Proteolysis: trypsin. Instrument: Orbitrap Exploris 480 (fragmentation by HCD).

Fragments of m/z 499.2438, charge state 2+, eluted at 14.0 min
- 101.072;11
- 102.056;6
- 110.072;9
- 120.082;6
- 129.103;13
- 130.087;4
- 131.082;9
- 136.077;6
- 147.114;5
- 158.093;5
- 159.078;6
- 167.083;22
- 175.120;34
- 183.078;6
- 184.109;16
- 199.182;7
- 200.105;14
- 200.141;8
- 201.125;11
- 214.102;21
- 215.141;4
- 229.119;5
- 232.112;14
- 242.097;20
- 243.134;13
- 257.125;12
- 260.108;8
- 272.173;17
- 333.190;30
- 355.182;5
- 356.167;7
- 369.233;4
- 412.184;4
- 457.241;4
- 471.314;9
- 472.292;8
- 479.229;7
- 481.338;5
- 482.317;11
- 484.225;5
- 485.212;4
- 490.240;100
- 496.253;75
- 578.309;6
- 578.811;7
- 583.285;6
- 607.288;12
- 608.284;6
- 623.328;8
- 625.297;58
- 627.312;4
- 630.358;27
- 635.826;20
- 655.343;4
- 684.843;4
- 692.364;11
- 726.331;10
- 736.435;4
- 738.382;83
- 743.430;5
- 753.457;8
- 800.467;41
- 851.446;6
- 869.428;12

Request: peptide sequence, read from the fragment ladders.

Since the precursor at m/z 499.2438 has charge 2+, its neutral mass is 996.473 Da.

Reading the y ions from the C-terminus, with water plus a proton (19.018) as the start:
y1 175.120: +156.102 = R
y3 333.190: +158.070 = possibly A + S, or G + T
y4 496.253: +163.063 = Y
y5 625.297: +129.044 = E
y6 738.382: +113.085 = L/I
y7 869.428: +131.046 = M
Beyond the last y ion, up to the whole peptide (MH+): 128.05 = Q

That gives QMLEY<158.070>R; these steps do not settle the rest. Any L could be I.

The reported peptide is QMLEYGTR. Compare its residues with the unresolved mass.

158.070: GT, 158.069 by calculation
Total: 996.470 Da calculated, 996.473 Da from the precursor.

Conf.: 99%
Peaks accounted for: 490.240 p-H2O²⁺; 738.382 y6; 496.253 y4; 625.297 y5; 175.120 y1; 333.190 y3; 242.097 b2-H2O; 232.112 a2; 243.134 int LE; 607.288 y5-H2O; 869.428 y7; 101.072 a1; 131.082 int GT-CO; 260.108 b2; 479.229 y4-NH3; 356.167 b3-NH3; 136.077 immonium Y; 102.056 immonium E; 159.078 int GT; 484.225 b4-H2O; 355.182 b3-H2O; 158.093 y1-NH3; 485.212 b4-NH3; 215.141 int LE-CO